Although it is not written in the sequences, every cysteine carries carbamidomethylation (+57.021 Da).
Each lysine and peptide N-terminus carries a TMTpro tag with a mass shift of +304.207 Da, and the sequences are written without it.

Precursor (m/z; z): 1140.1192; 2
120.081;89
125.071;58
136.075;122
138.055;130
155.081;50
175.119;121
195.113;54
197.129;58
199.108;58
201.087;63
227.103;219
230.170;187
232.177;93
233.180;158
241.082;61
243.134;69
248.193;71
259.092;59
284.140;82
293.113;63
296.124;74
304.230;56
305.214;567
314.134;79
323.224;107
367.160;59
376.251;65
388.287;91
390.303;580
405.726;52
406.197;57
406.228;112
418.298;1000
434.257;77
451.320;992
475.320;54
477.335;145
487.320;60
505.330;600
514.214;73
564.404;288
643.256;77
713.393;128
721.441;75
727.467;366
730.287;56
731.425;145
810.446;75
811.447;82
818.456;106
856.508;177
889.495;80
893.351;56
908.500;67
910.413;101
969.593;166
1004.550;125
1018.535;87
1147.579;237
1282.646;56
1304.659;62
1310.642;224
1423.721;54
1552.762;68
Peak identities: 451.320 -> y1 +K; 564.404 -> y2 +L; 727.467 -> y3 +Y; 856.508 -> y4 +E; 969.593 -> y5 +I; 418.298 -> b1 +L; 505.330 -> b2 +S; 731.425 -> b4 +PE; 818.456 -> b5 +S; 889.495 -> b6 +A; 1018.535 -> b7 +E; 1147.579 -> b8 +E; 1310.642 -> b9 +Y; 1423.721 -> b10 +I; 1552.762 -> b11 +E; 487.320 -> b2-H2O; 390.303 -> a1; 477.335 -> a2; 1282.646 -> a9; 199.108 -> PE-CO internal; 201.087 -> AE internal; 227.103 -> PE internal; 241.082 -> EE-H2O internal; 243.134 -> IE internal; 259.092 -> EE internal; 293.113 -> EY internal; 296.124 -> SPE-H2O internal; 314.134 -> SPE internal; 406.197 -> EYI internal; 514.214 -> PESAE internal; 643.256 -> PESAEE internal; 136.075 -> immonium Y; 305.214 -> tag ion
Putative IDs:
1) LSPESAEEYIEYLK (prob. 99%)
Chemical formula: C92[13C]14H165N17[15N]4O33
Theoretical neutral mass: 2278.2230 Da
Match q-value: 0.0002
Protein: Pre-mRNA-splicing factor SYF1 (Xab2, Q99PK0)
Protein positions: 175-188
Species: Rattus norvegicus
Residues the ladder does not order: P3-E4

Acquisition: The sample material stems from Rattus norvegicus. Recorded for this sample: material: whole brain. The proteins had been digested by trypsin. Mass spectrometer: Orbitrap Fusion. Fragmentation method: HCD.